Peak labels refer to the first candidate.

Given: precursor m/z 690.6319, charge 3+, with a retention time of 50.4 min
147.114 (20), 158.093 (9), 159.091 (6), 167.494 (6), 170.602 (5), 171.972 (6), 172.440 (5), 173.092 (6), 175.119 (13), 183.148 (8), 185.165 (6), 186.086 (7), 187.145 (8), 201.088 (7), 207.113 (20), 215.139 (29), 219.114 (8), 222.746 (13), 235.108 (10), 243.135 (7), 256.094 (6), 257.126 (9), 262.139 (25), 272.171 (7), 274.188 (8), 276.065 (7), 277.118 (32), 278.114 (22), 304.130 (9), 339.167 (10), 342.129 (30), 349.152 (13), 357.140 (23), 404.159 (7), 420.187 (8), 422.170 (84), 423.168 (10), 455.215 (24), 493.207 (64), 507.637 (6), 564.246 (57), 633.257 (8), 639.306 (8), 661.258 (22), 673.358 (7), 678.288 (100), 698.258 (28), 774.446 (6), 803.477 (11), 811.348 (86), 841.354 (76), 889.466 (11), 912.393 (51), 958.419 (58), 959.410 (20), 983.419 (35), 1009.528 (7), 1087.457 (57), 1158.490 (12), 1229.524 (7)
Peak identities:
| m/z | ion |
|---|---|
| 147.114 | y1 +K |
| 262.139 | y2 +D |
| 422.170 | y3 +C(+57.02) |
| 493.207 | y4 +A |
| 564.246 | y5 +A |
| 678.288 | y6 +N |
| 841.354 | y7 +Y |
| 912.393 | y8 +A |
| 983.419 | y9 +A |
| 455.215 | b4 |
| 639.306 | b6 +PS |
| 811.348 | b8 +GD |
| 958.419 | b9 +F |
| 1087.457 | b10 +E |
| 1158.490 | b11 +A |
| 1229.524 | b12 +A |
| 404.159 | y3-H2O |
| 661.258 | y6-NH3 |
| 183.148 | a2 |
| 158.093 | int NA-CO |
| 173.092 | int EA-CO |
| 186.086 | int NA |
| 201.088 | int EA |
| 207.113 | int AY-CO |
| 235.108 | int AY |
| 257.126 | int NAA |
| 276.065 | int C(+57.02)D |
| 277.118 | int FE |
| 278.114 | int YN |
| 342.129 | int PED |
| 349.152 | int AYN |
| 357.140 | int DPSG |
| 420.187 | int AAYN |
| 633.257 | int PSGDFE |
Peptide: LPEDPSGDFEAAYNAAC(+57.02)DK (very strong, 99%)
Error: +2.6 ppm
Intensity explained: 80%
Bonds covered: 13 of 18
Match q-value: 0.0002
Species: Sordaria macrospora
Neutral mass: 2068.874 Da
Stretches of unproven order: L1-D4, P5-S6, G7-D8

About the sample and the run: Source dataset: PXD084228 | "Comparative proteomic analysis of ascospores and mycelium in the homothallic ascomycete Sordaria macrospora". Source species: Sordaria macrospora. Mycelium (liquid SWG, 4 days) or ascospores (solid SWG, 9-12 days) ground in liquid nitrogen, lysed; 12% SDS-PAGE lanes cut into 6 slices, in-gel digestion, C18 STAGE tips; nanoLC C18 on Q Exactive HF, data-dependent top-10 HCD. Experimental condition: genotype: wild type; medium: SWG medium. Enzymatic digestion was performed using trypsin. The instrument in this experiment was Q Exactive HF; ions were fragmented by HCD.